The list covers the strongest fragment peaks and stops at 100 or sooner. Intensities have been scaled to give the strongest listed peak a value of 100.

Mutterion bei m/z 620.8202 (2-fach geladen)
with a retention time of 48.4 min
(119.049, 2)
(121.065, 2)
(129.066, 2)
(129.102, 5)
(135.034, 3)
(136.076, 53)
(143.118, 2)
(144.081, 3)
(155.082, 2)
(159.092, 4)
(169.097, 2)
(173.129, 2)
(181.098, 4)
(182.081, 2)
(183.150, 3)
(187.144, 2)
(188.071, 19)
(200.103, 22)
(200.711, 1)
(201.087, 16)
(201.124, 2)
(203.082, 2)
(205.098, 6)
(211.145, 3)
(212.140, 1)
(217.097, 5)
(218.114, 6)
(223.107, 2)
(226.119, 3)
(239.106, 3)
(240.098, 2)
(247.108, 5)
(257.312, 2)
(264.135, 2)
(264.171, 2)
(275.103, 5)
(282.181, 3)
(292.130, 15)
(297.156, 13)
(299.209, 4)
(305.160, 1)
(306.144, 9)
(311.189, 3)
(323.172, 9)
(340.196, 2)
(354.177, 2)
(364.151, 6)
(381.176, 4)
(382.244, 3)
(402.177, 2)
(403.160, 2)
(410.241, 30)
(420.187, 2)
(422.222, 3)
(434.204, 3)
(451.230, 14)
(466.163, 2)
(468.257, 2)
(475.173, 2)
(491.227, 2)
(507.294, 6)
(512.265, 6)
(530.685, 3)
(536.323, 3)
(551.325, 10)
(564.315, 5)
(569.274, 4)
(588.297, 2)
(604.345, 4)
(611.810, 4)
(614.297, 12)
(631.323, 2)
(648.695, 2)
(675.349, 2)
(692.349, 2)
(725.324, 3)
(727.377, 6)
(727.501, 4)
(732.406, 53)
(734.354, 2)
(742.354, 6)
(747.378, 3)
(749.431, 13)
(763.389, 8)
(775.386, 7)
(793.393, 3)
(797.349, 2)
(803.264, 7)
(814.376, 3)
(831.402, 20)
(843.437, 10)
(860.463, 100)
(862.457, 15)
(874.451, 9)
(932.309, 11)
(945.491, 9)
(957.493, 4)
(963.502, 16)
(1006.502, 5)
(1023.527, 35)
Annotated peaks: y2 = 218.114, y3 = 381.176, y6 = 734.354, y7 = 831.402, b2 = 211.145, b3 = 282.181, b4 = 410.241, b5 = 507.294, b6 = 604.345, b7 = 732.406, b8 = 860.463, b9 = 1023.527, y2-H2O = 200.103, y2-NH3 = 201.087, y3-NH3 = 364.151, y4-H2O = 491.227, y7-NH3 = 814.376, b3-H2O = 264.171, b8-NH3 = 843.437, b9-NH3 = 1006.502, a2 = 183.150, a4 = 382.244, p-H2O++ = 611.810, PA internal = 169.097, QP internal = 226.119, QY-CO internal = 264.135, QY internal = 292.130, PAQ internal = 297.156, QPP internal = 323.172, PQQ internal = 354.177, QQY internal = 420.187, QPPQ internal = 451.230, PPQQY internal = 614.297, PPQQYQ internal = 742.354, imm Y = 136.076
Peptide call: LPAQPPQQYQA
Confidence: 99%
PTMs: none
Formula: C56H85N15O17
Monoisotopic mass: 1239.6248 Da
Mass error: +0.9 ppm
Matched intensity: 63%
Taxon: Homo sapiens
Measured neutral mass: 1239.626 Da
Stretches of unproven order: L1-P2, Q10-A11

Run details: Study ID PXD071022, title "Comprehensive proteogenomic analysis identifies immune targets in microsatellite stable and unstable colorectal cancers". The sample analysed here came from Homo sapiens. The peptides went into the measurement without being digested by a protease. These spectra were measured on Orbitrap Ascend.